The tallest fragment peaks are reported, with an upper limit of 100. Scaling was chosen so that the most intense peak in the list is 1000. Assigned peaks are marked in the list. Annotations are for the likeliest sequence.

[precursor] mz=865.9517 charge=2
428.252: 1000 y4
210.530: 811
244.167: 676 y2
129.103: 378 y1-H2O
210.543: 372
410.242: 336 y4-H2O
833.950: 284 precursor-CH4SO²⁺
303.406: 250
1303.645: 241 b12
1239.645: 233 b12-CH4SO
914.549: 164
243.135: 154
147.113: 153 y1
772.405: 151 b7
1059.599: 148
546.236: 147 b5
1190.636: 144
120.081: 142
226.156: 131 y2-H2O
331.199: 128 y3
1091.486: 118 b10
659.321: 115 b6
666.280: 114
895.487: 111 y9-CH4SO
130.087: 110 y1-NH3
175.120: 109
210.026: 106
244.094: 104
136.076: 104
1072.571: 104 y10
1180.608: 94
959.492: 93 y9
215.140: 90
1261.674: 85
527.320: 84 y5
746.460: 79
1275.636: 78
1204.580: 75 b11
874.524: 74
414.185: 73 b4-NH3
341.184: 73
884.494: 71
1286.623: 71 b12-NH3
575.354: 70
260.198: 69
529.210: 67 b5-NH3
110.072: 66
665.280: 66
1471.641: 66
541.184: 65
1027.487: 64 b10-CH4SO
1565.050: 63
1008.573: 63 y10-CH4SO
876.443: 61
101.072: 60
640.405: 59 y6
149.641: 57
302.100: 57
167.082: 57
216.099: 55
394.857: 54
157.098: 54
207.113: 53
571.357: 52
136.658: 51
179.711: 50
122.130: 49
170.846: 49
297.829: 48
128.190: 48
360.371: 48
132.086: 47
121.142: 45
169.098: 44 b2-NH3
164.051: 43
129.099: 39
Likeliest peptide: KGMNDLLGM[+15.9949]DLVPSPK (99%)
Modified residues: oxidation on M9; Molecular formula: C74H127N19O24S2; Precursor error: +8.4 ppm; From protein: Cytochrome c oxidase subunit 5A, mitochondrial (COX5A, Q94514); Residues: 60-75; Stretches of unproven order: K1-D5, G8-D10

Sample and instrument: The sample analysed here came from Drosophila melanogaster. The peptides result from digestion with trypsin. The spectra were recorded with HCD fragmentation.